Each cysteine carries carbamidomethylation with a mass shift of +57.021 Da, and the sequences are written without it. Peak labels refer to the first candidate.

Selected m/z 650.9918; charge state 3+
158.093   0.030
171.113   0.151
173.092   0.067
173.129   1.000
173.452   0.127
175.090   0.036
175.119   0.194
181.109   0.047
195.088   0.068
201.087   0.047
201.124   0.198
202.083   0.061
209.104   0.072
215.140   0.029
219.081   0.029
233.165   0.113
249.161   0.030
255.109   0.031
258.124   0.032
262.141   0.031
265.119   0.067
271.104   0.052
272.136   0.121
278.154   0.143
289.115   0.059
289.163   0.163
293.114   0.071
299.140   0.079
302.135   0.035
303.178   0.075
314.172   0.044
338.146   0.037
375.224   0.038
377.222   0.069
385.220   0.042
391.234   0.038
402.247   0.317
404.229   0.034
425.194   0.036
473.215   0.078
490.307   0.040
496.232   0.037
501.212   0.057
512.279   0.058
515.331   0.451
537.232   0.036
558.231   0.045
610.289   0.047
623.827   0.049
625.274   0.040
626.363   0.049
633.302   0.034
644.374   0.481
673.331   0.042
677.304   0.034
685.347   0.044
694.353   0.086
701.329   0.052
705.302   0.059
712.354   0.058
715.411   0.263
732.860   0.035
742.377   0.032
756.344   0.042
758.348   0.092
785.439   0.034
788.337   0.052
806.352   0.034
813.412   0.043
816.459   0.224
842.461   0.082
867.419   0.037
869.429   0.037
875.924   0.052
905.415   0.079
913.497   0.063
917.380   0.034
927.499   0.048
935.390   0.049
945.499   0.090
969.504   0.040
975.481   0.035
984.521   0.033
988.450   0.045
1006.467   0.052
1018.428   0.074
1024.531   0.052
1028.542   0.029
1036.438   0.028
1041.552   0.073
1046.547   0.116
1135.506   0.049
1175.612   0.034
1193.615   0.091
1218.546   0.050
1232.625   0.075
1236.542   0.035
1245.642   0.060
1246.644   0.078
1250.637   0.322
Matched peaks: 175.119 = y1 +R | 289.163 = y2 +N | 402.247 = y3 +I | 515.331 = y4 +L | 644.374 = y5 +E | 715.411 = y6 +A | 816.459 = y7 +T | 945.499 = y8 +E | 1046.547 = y9 +T | 1193.615 = y10 +F | 1250.637 = y11 +G | 694.353 = y12(2+) +H | 875.924 = y15(2+) +YEA | 201.124 = b2 +SL | 701.329 = b6 | 758.348 = b7 +G | 905.415 = b8 +F | 1006.467 = b9 +T | 1135.506 = b10 +E | 158.093 = y1-NH3 | 272.136 = y2-NH3 | 385.220 = y3-NH3 | 626.363 = y5-H2O | 927.499 = y8-H2O | 1028.542 = y9-H2O | 1175.612 = y10-H2O | 1232.625 = y11-H2O | 685.347 = y12-H2O(2+) | 867.419 = y15-NH3(2+) | 988.450 = b9-H2O | 1218.546 = b11-H2O | 173.129 = a2 | 673.331 = a6 | 173.092 = int(TA) | 181.109 = int(AH-CO) | 195.088 = int(HG) | 201.087 = int(EA) | 209.104 = int(AH) | 265.119 = int(YE-CO) | 293.114 = int(YE) | 302.135 = int(ETA) | 314.172 = int(AEL) | 338.146 = int(EAH) | 501.212 = int(YEAH)
Candidates, best first: {"SLYEAHGFTETAELINR": "secure"}
Modified residues: none
Molecular formula: C86H131N23O29
Share of listed intensity explained: 66%
Bonds covered: 13 of 16
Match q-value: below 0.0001
From protein: DNA-directed RNA polymerase subunit beta' (rpoC, Q8RHI7)
Taxon: Fusobacterium nucleatum
Precursor neutral mass: 1949.954 Da
Another precursor seems to contribute: VAMSNSLGFGGHNSVIVMK, 3+, precursor 650.00. Ions: 171.113 = b2 | 278.154 = y2 | 377.222 = y3 | 490.307 = y4 | 1041.552 = y10 | 1245.642 = y12

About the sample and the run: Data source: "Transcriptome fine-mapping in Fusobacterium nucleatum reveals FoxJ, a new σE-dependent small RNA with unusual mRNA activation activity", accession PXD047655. The specimen is from Fusobacterium nucleatum subsp. nucleatum ATCC 23726. The study maps transcript 5' and 3' ends in Fusobacterium nucleatum and characterises FoxJ, a sigma E-dependent small RNA. Proteomics compared cells overexpressing FoxJ from a plasmid with empty-plasmid controls, by analysis of an excised SDS gel band and by label-free total proteome analysis. Sample conditions: strain: ATCC 23726; material: cells; genome: NZ_CP028109.1. Enzymatic digestion was performed using trypsin. Setup: Orbitrap Fusion, HCD.